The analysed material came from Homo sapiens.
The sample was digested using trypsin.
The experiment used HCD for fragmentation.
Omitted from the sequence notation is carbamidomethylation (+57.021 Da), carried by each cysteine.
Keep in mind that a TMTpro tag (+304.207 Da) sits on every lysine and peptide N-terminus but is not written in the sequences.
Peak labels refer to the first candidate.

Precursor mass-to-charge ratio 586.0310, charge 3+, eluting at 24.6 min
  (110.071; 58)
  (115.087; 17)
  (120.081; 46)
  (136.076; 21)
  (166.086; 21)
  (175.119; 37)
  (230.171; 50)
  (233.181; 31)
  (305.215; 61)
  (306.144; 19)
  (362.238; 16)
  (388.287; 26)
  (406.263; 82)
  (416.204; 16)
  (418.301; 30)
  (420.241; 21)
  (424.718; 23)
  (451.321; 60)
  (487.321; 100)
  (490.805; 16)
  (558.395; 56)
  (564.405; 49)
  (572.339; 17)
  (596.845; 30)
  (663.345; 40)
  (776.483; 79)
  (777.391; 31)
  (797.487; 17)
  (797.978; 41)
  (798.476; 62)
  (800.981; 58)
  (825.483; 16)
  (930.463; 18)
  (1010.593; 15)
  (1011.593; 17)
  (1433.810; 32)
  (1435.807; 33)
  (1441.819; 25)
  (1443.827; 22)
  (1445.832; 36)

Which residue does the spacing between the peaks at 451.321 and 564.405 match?
Gap: 113.084 | Match: leucine or isoleucine (L/I) | Residue mass: 113.084

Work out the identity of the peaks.
y1 +K = 451.321, y2 +L = 564.405, y4 +PD = 776.483, b1 +G = 362.238, b4^2 +EGK = 490.805, b6^2 +PD = 596.845, whole tag = 305.215

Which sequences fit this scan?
{"GEGKPDLK": "98%"}

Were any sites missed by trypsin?
No, none.